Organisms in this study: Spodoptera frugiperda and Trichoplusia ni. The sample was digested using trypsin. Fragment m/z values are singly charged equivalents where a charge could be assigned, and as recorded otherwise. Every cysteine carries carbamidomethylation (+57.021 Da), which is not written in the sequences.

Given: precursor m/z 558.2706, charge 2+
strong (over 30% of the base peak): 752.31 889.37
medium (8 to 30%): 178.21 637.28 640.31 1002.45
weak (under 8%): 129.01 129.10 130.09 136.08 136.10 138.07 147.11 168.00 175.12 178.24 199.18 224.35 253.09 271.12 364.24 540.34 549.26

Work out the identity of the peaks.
{"175.12": "y1 +R", "637.28": "y5", "752.31": "y6 +D", "889.37": "y7 +H", "1002.45": "y8 +L", "199.18": "a2", "253.09": "int(HD)"}

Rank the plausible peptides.
1. ILHDMEAMR - 99%

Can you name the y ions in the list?
y1, y5, y6, y7 and y8.

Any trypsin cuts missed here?
No, none.

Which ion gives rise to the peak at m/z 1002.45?
m/z 1002.45 is assigned as y8, that is, the last 8 residues (LHDMEAMR), charge 1+.

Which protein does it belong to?
Arf-GAP with Rho-GAP domain, ANK repeat and PH domain-containing protein 2 (LOC118266331, A0A9R0CZY9, Spodoptera frugiperda), residues 996 to 1004; it is shared, with other genes numbering 2.